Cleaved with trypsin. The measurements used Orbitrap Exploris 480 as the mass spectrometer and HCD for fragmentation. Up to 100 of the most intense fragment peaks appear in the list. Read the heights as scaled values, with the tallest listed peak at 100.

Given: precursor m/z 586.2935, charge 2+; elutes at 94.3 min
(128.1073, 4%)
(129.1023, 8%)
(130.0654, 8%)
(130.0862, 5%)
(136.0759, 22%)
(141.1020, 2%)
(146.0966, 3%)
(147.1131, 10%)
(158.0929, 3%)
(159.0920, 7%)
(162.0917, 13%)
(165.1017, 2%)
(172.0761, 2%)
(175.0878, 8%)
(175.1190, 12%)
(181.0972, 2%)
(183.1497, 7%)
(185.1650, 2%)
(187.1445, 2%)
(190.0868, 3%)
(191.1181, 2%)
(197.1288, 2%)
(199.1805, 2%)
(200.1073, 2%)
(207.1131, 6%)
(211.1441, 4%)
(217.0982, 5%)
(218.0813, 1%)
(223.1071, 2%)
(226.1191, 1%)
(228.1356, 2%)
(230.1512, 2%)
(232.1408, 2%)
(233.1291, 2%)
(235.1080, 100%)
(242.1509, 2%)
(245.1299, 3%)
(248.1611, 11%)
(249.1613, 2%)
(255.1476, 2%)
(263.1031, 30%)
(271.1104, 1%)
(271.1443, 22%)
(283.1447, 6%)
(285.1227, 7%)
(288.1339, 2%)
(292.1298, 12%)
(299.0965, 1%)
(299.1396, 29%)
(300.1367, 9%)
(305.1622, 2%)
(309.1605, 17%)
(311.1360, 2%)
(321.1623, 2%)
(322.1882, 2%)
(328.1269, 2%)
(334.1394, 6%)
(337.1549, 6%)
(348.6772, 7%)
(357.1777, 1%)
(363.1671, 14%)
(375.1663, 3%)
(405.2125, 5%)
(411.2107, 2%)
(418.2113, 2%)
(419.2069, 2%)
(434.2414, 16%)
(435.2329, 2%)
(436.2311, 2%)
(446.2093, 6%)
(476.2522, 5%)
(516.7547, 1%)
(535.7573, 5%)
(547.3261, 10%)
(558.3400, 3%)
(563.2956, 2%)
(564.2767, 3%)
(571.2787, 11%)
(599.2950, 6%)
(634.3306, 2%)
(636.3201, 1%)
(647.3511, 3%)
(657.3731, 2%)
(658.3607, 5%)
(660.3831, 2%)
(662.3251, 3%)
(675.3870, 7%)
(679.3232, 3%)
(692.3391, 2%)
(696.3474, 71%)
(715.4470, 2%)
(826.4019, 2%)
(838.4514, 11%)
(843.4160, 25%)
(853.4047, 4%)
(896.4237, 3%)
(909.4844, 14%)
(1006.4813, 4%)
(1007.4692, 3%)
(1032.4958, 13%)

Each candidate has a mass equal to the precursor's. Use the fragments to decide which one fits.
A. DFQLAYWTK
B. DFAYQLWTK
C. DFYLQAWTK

Select B (DFAYQLWTK).

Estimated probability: 99%
Interpreted peaks:
- 129.1023: y1-H2O
- 130.0862: y1-NH3
- 136.0759: immonium Y
- 147.1131: y1
- 159.0920: immonium W
- 230.1512: y2-H2O
- 235.1080: a2
- 248.1611: y2
- 263.1031: b2
- 334.1394: b3
- 363.1671: int. AYQ
- 405.2125: int. YQL
- 411.2107: y6-NH3^2
- 434.2414: y3
- 476.2522: int. AYQL
- 547.3261: y4
- 657.3731: y5-H2O
- 658.3607: y5-NH3
- 675.3870: y5
- 838.4514: y6
- 909.4844: y7
- 1007.4692: b8-H2O